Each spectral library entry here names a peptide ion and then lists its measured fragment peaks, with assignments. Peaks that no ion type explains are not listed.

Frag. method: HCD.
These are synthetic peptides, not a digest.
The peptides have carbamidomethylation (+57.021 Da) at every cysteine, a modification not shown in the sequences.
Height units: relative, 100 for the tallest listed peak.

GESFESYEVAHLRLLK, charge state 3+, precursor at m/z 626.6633
846.459 : 100 "y14++"
729.409 : 45 "y12++"
620.659 : 36 "p-H2O+++"
802.943 : 30 "y13++"
664.887 : 27 "y11++"
187.071 : 21 "b2+"
159.076 : 16 "a2+"
564.641 : 10 "y14+++"
621.377 : 7 "y10++"
274.103 : 6 "b3+"
837.454 : 5 "y14-H2O++"
207.113 : 5 "int(SF-CO)"
720.407 : 4 "y12-H2O++"
235.109 : 3 "int(SF)"
120.081 : 2 "imm. F"
403.159 : 2 "b4-H2O+"
539.840 : 2 "y9++"
256.092 : 2 "b3-H2O+"
535.627 : 2 "y13+++"
129.102 : 2 "y1-H2O+"
532.202 : 1 "b5-H2O+"
147.113 : 1 "y1+"
850.561 : 1 "y7+"
794.432 : 1 "y13-NH3++"
Posterior probability: 0.99

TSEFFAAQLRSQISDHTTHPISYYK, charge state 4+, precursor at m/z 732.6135
821.751 : 100 "y21+++"
870.774 : 99 "y22+++"
913.789 : 99 "y23+++"
772.729 : 69 "y20+++"
749.050 : 33 "y19+++"
942.799 : 24 "y24+++"
189.087 : 22 "b2+"
728.113 : 22 "p-H2O++++"
300.119 : 20 "b3-H2O+"
728.367 : 19 "p-H2O++++ isotope"
161.092 : 15 "a2+"
318.129 : 14 "b3+"
725.367 : 12 "y18+++"
465.198 : 8 "b4+"
644.991 : 8 "y16+++"
120.081 : 7 "imm. F"
770.406 : 7 "y6+"
171.076 : 7 "b2-H2O+"
682.682 : 7 "y17+++"
623.816 : 6 "y10++"
277.118 : 6 "int(EF)"
653.333 : 4 "y22++++"
1008.510 : 4 "y8+"
129.102 : 4 "y1-H2O+"
102.055 : 4 "imm. E"
147.113 : 4 "y1+"
143.082 : 4 "int(AA)"
217.082 : 3 "int(SE)"
437.203 : 3 "a4+"
Posterior probability: 0.99

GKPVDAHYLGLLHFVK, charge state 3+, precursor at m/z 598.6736
804.949 : 100 "y14++"
129.102 : 24 "y1-H2O+"
186.124 : 22 "b2+"
536.968 : 22 "y14+++"
592.997 : 5 "p-NH3+++"
649.375 : 4 "y11++"
813.505 : 4 "y7+"
706.889 : 3 "y12++"
120.081 : 3 "imm. F"
434.718 : 3 "b8++"
491.262 : 3 "b9++"
926.586 : 3 "y8+"
169.097 : 3 "b2-NH3+"
756.429 : 3 "y13++"
795.947 : 3 "y14-H2O++"
147.113 : 2 "y1+"
136.076 : 2 "imm. Y"
796.426 : 2 "y14-NH3++"
705.375 : 2 "b7+"
576.308 : 2 "b11++"
520.254 : 2 "int(PVDAH)"
497.273 : 2 "b5+"
774.917 : 2 "b14++"
Posterior probability: 0.99

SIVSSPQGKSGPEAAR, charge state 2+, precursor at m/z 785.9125
1097.569 : 100 "y11+"
549.288 : 77 "y11++"
685.854 : 73 "y14++"
636.320 : 55 "y13++"
1271.632 : 44 "y13+"
201.123 : 36 "b2+"
687.341 : 35 "y7+"
776.914 : 30 "p-H2O++"
592.804 : 27 "y12++"
300.191 : 25 "b3+"
173.128 : 22 "a2+"
1184.600 : 20 "y12+"
872.459 : 17 "y9+"
456.245 : 17 "b5-H2O+"
1370.697 : 14 "y14+"
317.192 : 13 "y3+"
411.234 : 12 "int(PQGK)"
600.308 : 11 "y6+"
387.224 : 11 "b4+"
1000.514 : 11 "y10+"
175.119 : 10 "y1+"
971.515 : 7 "b10+"
1254.624 : 7 "b13+"
815.440 : 6 "y8+"
543.287 : 5 "y5+"
884.478 : 5 "b9+"
226.119 : 5 "int(PQ)"
474.257 : 4 "b5+"
1396.699 : 4 "b15+"
369.212 : 4 "b4-H2O+"
Posterior probability: 0.99